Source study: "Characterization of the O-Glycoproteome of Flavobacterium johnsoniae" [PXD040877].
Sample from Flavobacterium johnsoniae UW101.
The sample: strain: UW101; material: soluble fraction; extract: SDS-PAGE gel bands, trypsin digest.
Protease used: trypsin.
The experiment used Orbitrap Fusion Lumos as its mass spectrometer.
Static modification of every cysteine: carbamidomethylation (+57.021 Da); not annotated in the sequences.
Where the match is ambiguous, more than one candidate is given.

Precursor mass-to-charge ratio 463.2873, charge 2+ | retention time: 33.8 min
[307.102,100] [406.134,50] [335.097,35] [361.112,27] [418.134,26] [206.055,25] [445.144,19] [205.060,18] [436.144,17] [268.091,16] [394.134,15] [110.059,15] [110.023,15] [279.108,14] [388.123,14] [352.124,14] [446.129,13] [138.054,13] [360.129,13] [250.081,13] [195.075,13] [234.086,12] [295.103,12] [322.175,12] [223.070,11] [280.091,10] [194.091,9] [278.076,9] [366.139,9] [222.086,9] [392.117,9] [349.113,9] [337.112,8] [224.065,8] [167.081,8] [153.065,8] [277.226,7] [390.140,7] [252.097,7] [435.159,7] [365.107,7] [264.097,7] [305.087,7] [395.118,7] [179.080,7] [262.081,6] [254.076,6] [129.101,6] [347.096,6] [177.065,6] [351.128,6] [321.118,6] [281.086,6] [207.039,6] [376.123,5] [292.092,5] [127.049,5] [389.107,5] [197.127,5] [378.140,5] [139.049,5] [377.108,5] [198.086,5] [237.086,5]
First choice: [Gln->pyro-Glu]-QLAELIKK
Confidence in the match: 30%
Also possible: [Gln->pyro-Glu]-QIAELLKK - 30%; other - 40%
Precursor neutral mass: 924.560 Da
Assignments for the first candidate:
[307.102,100][?] [406.134,50][?] [335.097,35][?] [361.112,27][?] [418.134,26][?] [206.055,25][?] [445.144,19][?] [205.060,18][?] [436.144,17][?] [268.091,16][?] [394.134,15][?] [110.059,15][?] [110.023,15][?] [279.108,14][?] [388.123,14][?] [352.124,14][?] [446.129,13][?] [138.054,13][?] [360.129,13][?] [250.081,13][?] [195.075,13][?] [234.086,12][?] [295.103,12][?] [322.175,12][?] [223.070,11][?] [280.091,10][?] [194.091,9][?] [278.076,9][?] [366.139,9][?] [222.086,9][?] [392.117,9][?] [349.113,9][?] [337.112,8][?] [224.065,8][?] [167.081,8][?] [153.065,8][?] [277.226,7][?] [390.140,7][?] [252.097,7][?] [435.159,7][?] [365.107,7][?] [264.097,7][?] [305.087,7][?] [395.118,7][?] [179.080,7][?] [262.081,6][?] [254.076,6][?] [129.101,6][y1-H2O] [347.096,6][?] [177.065,6][?] [351.128,6][?] [321.118,6][?] [281.086,6][?] [207.039,6][?] [376.123,5][?] [292.092,5][?] [127.049,5][?] [389.107,5][?] [197.127,5][a2] [378.140,5][?] [139.049,5][?] [377.108,5][?] [198.086,5][?] [237.086,5][?]